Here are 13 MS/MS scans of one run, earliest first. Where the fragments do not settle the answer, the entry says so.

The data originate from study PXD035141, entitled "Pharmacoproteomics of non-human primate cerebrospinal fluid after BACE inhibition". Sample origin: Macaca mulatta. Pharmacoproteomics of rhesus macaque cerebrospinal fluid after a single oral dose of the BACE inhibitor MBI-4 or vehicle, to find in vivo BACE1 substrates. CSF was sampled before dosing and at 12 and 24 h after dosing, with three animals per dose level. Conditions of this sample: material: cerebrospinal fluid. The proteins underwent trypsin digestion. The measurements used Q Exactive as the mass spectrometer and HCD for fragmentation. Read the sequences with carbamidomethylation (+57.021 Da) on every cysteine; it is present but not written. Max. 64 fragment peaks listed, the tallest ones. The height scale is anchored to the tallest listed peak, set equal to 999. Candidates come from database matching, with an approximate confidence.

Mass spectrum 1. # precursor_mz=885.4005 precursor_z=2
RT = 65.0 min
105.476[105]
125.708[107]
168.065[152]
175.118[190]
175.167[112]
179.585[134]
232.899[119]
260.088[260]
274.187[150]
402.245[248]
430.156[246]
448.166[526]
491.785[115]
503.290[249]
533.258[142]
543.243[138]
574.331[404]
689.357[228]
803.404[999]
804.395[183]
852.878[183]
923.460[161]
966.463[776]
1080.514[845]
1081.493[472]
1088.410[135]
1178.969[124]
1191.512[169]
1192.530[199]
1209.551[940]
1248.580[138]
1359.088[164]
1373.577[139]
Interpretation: TSSGDIENYNDATQVR (very strong)
Ions assigned:
mz,ion
803.404,y7
1209.551,y10
1080.514,y9
966.463,y8
448.166,b5
574.331,y5
260.088,int. SGD
503.290,y4
402.245,y3
430.156,b5-H2O
689.357,y6
1192.530,y10-NH3
175.118,y1
274.187,y2
543.243,b6-H2O

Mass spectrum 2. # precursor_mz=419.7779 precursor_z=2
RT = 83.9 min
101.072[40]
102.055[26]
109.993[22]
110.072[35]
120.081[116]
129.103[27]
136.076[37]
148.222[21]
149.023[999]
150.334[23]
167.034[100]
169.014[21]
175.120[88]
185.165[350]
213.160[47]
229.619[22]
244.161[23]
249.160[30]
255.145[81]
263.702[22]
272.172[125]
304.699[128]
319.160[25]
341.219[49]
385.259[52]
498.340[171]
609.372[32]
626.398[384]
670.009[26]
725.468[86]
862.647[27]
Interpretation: IVQLLPR (very strong)
Ions assigned:
mz,ion
626.398,y5
185.165,a2
498.340,y4
272.172,y2
175.120,y1
725.468,y6
255.145,y2-NH3
385.259,y3
341.219,b3
213.160,b2
101.072,Imm-Q
609.372,y5-NH3

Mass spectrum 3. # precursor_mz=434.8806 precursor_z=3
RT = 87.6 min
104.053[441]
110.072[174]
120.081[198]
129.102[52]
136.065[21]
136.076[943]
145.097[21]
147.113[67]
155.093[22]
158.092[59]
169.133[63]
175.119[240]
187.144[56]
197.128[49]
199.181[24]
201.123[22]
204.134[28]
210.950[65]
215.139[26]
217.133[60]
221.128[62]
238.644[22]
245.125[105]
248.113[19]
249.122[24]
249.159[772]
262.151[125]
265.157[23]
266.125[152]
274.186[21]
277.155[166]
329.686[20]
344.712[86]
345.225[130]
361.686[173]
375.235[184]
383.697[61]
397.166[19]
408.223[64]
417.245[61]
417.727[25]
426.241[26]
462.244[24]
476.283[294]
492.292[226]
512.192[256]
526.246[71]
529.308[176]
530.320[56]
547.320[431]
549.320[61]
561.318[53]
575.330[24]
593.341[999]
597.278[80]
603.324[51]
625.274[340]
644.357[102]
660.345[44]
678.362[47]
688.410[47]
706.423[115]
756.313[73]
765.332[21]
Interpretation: HQMDLMATLSR (very strong)
Ions assigned:
mz,ion
104.053,Imm-M
547.320,y5
625.274,b5
476.283,y4
512.192,b4
175.119,y1
375.235,y3
529.308,y5-H2O
110.072,Imm-H
266.125,b2
262.151,y2
245.125,y2-NH3
597.278,a5
756.313,b6
158.092,y1-NH3
678.362,y6
660.345,y6-H2O
265.157,y5-H2O^2+
238.644,y4^2+
248.113,b2-H2O
397.166,b3

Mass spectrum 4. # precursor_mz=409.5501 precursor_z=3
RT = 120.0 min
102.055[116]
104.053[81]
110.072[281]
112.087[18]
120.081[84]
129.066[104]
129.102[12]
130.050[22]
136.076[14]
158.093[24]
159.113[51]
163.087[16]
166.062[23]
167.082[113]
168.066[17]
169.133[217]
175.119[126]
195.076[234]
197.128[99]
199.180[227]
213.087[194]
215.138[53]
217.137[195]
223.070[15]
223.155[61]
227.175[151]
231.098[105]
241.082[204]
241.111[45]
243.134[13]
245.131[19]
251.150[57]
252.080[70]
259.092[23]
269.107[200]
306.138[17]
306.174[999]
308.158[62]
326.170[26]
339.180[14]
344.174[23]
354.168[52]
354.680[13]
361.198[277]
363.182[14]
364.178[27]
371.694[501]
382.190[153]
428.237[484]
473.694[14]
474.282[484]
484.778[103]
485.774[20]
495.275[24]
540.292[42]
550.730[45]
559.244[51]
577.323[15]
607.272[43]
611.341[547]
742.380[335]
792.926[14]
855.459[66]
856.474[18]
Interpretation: EEILMHLWR (very strong)
Ions assigned:
mz,ion
306.174,y4^2+
611.341,y4
371.694,y5^2+
428.237,y6^2+
474.282,y3
742.380,y5
110.072,Imm-H
361.198,y2
199.180,int. IL-CO
241.082,b2-H2O
269.107,int. MH
217.137,int. LM-CO
382.190,int. LMH
227.175,int. IL
175.119,y1
102.055,a1
231.098,a2
484.778,y7^2+
104.053,Imm-M
855.459,y6
223.155,int. HL-CO
251.150,int. HL
215.138,int. EI-CO
354.168,b3-H2O
241.111,int. MH-CO
540.292,y8-H2O^2+
495.275,int. ILMH
158.093,y1-NH3
344.174,y2-NH3
259.092,b2
245.131,int. LM
112.087,Imm-R-NH3
363.182,y5-NH3^2+
243.134,int. EI

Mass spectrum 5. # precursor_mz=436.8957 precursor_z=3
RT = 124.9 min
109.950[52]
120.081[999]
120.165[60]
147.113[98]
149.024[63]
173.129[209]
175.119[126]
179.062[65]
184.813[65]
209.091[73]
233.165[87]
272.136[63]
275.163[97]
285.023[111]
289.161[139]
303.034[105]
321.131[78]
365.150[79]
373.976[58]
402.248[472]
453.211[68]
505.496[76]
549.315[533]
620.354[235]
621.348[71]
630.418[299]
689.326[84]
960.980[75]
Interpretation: QPSSAFAAFLNR (strong)
Ions assigned:
mz,ion
120.081,Imm-F
549.315,y4
402.248,y3
620.354,y5
289.161,y2
175.119,y1
275.163,y4^2+
689.326,b7
209.091,b2-NH3
453.211,b5-H2O
272.136,y2-NH3

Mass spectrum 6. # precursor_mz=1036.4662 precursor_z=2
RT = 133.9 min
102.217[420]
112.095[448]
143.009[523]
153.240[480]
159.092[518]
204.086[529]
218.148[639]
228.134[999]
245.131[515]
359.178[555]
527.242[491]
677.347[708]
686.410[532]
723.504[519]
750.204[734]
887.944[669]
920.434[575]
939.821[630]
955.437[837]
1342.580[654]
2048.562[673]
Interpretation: GIGMWNANCLDYSGDTVAK (strong)
Ions assigned:
mz,ion
228.134,b3
955.437,y9
677.347,y7
1342.580,y12
218.148,y2
359.178,b4
159.092,Imm-W
527.242,b5-H2O

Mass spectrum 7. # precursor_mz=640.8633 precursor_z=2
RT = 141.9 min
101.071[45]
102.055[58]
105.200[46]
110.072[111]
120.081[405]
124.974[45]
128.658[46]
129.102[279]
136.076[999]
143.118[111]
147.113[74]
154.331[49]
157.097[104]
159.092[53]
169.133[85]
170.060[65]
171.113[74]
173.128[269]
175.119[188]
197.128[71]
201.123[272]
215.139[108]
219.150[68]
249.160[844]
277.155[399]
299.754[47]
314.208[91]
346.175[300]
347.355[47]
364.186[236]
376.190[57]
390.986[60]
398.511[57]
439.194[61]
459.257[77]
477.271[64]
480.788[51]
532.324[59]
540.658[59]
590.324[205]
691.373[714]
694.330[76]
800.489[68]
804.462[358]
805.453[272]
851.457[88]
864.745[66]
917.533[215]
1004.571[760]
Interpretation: YLSLLTTLSNR (very strong)
Ions assigned:
mz,ion
136.076,Imm-Y
249.160,a2
1004.571,y9
691.373,y6
277.155,b2
804.462,y7
346.175,b3-H2O
201.123,int. LS
173.128,int. LS-CO
364.186,b3
917.533,y8
590.324,y5
175.119,y1
215.139,int. LT
314.208,int. LSL
459.257,b4-H2O
197.128,int. LT-H2O
477.271,b4
376.190,y3

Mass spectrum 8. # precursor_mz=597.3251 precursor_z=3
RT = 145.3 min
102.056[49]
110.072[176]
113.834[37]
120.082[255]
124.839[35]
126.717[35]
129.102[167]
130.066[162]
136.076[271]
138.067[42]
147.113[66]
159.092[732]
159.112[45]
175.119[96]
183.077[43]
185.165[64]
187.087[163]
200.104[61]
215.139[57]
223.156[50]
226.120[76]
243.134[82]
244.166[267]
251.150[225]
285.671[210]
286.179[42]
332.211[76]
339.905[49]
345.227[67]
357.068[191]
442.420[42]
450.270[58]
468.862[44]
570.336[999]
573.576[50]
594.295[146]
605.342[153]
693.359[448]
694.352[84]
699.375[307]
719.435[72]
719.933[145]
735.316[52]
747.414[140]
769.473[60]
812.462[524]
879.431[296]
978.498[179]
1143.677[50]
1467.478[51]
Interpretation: HLEVDVWVIEPQGIR (very strong)
Ions assigned:
mz,ion
570.336,y5
159.092,Imm-W
812.462,y7
693.359,b6
699.375,y6
879.431,b7
251.150,b2
285.671,y5^2+
978.498,b8
110.072,Imm-H
594.295,b5
175.119,y1
243.134,int. LE
226.120,int. PQ
345.227,y3
215.139,int. LE-CO
223.156,a2
102.056,Imm-E

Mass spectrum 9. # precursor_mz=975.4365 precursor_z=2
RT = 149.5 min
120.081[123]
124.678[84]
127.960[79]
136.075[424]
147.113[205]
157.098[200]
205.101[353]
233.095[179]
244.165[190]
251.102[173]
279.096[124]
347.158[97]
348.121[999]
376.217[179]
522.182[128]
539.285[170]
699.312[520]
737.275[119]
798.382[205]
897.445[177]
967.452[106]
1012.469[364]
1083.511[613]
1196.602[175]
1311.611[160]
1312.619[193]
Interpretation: TMDYQDLADVVCYTQK (very strong)
Ions assigned:
mz,ion
348.121,b3
1083.511,y9
699.312,y5
136.075,Imm-Y
1012.469,y8
205.101,a2
798.382,y6
147.113,y1
1312.619,y11 isotope
233.095,b2
376.217,y3
897.445,y7
1196.602,y10
251.102,int. DY-CO
539.285,y4
1311.611,y11
522.182,int. DYQD
279.096,int. DY

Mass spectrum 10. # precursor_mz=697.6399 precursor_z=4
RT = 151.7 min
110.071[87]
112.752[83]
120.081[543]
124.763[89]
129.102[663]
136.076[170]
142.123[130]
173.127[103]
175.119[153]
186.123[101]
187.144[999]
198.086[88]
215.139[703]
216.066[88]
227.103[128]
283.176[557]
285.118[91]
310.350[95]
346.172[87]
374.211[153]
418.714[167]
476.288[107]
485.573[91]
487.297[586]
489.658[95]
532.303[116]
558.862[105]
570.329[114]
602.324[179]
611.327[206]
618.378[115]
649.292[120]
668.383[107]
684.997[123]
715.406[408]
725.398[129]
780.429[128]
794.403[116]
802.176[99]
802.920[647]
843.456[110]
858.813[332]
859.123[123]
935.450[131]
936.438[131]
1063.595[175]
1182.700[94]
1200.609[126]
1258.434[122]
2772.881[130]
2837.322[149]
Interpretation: ITPGKPYILTVPGHLDEIQLDIQAR (strong)
Ions assigned:
mz,ion
187.144,a2
215.139,b2
802.920,y14^2+
487.297,y4
283.176,int. PGK
715.406,y6
611.327,b17^3+
602.324,y5
136.076,Imm-Y
175.119,y1
374.211,y3
1200.609,y10
649.292,int. PGHLDE
794.403,y14-NH3^2+
843.456,y7
186.123,int. GK
110.071,Imm-H

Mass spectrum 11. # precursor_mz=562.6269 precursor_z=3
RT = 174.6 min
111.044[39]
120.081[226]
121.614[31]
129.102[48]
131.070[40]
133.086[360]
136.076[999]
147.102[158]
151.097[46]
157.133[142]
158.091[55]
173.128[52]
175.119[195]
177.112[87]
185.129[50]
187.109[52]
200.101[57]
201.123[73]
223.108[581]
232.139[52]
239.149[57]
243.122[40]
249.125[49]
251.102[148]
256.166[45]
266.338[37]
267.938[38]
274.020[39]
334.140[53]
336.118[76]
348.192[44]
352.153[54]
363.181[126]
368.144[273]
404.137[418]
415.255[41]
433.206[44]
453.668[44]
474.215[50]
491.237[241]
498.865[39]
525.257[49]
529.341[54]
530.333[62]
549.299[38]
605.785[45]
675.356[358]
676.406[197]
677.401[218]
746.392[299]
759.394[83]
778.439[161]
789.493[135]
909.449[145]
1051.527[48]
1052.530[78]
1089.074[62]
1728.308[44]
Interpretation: SYTVAIAAYALAQMGR (very strong)
Ions assigned:
mz,ion
136.076,Imm-Y
223.108,a2
675.356,y6
746.392,y7
491.237,y4
175.119,y1
251.102,b2
909.449,y8
157.133,int. AI-CO
363.181,y3
759.394,b8-H2O
201.123,int. TV
200.101,int. AQ
158.091,y1-NH3
352.153,b3
334.140,b3-H2O
173.128,int. TV-CO
232.139,y2
474.215,y4-NH3
185.129,int. AI
1051.527,y10
256.166,int. AIA
433.206,b4-H2O
348.192,int. YAL

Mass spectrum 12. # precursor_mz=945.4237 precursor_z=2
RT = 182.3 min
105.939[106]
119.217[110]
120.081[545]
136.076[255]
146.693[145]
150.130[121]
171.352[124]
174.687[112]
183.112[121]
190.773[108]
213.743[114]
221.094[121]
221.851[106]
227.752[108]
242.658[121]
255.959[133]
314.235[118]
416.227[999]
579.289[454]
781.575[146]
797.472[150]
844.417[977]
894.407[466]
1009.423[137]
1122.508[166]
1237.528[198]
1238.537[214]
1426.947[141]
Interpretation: YGFDGLDLDWEYPGSR (strong)
Ions assigned:
mz,ion
416.227,y4
120.081,Imm-F
894.407,y7
579.289,y5
136.076,Imm-Y
1238.537,y10 isotope
1237.528,y10
1122.508,y9
1009.423,y8
221.094,b2

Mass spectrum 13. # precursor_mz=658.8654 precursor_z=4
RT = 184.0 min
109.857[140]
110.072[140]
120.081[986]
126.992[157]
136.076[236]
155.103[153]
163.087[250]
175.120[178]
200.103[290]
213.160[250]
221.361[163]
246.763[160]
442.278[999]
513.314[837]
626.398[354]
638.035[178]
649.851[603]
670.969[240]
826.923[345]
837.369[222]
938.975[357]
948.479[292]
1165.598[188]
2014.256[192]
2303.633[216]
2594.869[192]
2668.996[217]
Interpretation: AFWLDVSHNRLEALPGSLLAPLGR (weak)
Ions assigned:
mz,ion
442.278,y4
120.081,Imm-F
513.314,y5
938.975,b17-NH3^2+
626.398,y6
826.923,b14^2+
175.120,y1
110.072,Imm-H